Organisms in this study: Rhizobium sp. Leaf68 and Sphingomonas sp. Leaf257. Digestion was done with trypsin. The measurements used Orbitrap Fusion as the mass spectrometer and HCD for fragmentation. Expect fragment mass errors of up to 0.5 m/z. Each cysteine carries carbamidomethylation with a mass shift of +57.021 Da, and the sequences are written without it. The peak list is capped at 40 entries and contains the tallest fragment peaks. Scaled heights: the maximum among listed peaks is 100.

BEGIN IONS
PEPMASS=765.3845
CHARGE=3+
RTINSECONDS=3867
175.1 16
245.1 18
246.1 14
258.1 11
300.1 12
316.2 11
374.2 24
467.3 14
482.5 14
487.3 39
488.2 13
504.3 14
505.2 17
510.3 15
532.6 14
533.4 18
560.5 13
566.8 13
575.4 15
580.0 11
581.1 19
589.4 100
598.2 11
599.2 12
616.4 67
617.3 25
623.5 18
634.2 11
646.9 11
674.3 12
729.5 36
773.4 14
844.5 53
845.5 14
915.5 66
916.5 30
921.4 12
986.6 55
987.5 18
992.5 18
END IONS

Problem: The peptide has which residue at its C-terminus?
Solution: Arginine (R).

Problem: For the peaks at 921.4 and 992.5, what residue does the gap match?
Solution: The gap equals 71.1 and corresponds to alanine (A), which has a residue mass of 71.0.

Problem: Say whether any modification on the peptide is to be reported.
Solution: None.

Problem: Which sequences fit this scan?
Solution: IMIHQPSGGAQGMAADIEIQAR (99%)

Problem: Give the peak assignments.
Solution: 589.4 is b12²⁺, 616.4 is y5, 915.5 is y8, 986.6 is y9, 844.5 is y7, 487.3 is y4, 729.5 is y6, 916.5 is y8 M+1, 617.3 is y5 M+1, 374.2 is y3, 992.5 is b10, 987.5 is y9 M+1, 245.1 is b2, 623.5 is b5, 175.1 is y1, 845.5 is y7 M+1, 467.3 is a4, 488.2 is y4 M+1, 921.4 is b9

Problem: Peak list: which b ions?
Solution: b2, b5, b9, b10 and b12.